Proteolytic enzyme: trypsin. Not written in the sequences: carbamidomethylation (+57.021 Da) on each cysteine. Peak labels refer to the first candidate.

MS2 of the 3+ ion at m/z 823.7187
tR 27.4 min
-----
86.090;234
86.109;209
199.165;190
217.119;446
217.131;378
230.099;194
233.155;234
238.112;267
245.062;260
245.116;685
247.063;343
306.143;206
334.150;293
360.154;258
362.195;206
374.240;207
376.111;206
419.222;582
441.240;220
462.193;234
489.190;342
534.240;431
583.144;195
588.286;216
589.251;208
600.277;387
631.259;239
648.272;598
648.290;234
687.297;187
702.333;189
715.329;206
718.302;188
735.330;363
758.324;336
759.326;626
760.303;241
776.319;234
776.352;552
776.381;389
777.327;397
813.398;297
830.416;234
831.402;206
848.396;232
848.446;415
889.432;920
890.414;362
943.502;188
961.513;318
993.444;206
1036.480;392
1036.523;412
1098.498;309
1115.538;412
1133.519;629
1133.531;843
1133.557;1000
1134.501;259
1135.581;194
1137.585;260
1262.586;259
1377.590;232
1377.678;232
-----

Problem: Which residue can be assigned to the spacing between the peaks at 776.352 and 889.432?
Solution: They sit 113.080 apart, and that matches leucine or isoleucine (L/I) (residue mass 113.084).

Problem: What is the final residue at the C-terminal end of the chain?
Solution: K, that is, lysine.

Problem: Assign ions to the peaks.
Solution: 362.195 is y3, 419.222 is y4, 534.240 is y5, 648.290 is y6, 776.352 is y7, 889.432 is y8, 1036.523 is y9, 1133.557 is y10, 1262.586 is y11, 1377.590 is y12, 1098.498 is y18++, 588.286 is b5, 735.330 is b6, 848.446 is b7, 961.513 is b8, 631.259 is y6-NH3, 758.324 is y7-H2O, 759.326 is y7-NH3, 1115.538 is y10-H2O, 718.302 is b6-NH3, 830.416 is b7-H2O, 831.402 is b7-NH3, 943.502 is b8-H2O, 334.150 is WF internal, 360.154 is LMD internal, 374.240 is FIL internal, 376.111 is MDE internal, 489.190 is DEPF internal, 715.329 is PFIQND internal

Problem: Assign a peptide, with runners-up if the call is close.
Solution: ATTQWFILMDEPFIQNDGSQK - 99%

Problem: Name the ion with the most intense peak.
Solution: Identity of m/z 1133.557: y10 - the last 10 residues (PFIQNDGSQK), charge 1+.

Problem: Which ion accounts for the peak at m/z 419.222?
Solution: That's y4 at m/z 419.222, in other words the last 4 residues (GSQK), charge 1+.